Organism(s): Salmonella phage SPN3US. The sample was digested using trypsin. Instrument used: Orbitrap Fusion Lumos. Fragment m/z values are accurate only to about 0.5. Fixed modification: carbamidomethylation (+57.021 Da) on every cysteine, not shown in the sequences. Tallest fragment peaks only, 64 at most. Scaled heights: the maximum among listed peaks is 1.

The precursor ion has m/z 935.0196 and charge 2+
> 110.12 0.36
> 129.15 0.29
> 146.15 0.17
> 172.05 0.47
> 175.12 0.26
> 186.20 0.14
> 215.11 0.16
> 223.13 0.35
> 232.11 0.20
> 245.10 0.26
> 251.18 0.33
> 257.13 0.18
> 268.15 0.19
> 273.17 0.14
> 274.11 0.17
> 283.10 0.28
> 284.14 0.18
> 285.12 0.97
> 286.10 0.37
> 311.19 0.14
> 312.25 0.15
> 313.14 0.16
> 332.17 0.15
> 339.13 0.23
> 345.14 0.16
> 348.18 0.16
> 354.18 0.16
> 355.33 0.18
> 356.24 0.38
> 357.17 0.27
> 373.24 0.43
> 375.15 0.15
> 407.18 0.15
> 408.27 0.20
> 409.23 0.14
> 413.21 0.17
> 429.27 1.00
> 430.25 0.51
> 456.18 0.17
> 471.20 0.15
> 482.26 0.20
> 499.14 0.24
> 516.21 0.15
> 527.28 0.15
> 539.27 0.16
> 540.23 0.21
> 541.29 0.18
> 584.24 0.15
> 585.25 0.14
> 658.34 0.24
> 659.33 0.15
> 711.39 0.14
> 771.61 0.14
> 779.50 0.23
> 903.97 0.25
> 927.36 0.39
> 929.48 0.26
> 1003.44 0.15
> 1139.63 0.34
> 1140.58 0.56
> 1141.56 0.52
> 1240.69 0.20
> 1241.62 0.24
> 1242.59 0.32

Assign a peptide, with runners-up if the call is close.
1. NGLACITPISALTQPGKK (firm, 99%)

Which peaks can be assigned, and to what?
b2+ = 172.05 | a3+ or y2-H2O+ = 257.13 | b3-NH3+ = 268.15 | b3+ = 285.12 | y3+ = 332.17 | b4-NH3+ = 339.13 | b4+ = 356.24 | y4+ = 429.27 | b5-NH3+ = 499.14 | b5+ = 516.21 | y5-H2O+ = 539.27 | y6+ = 658.34 | y9+ = 929.48 | y11+ = 1139.63 | y12+ = 1240.69

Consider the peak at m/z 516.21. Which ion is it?
m/z 516.21 represents b5+, namely the first 5 residues (NGLAC), charge 1+.

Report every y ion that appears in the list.
y3, y4, y6, y9, y11 and y12.

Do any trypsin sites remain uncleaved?
The peptide has 1, after K17.

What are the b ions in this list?
b2, b3, b4 and b5.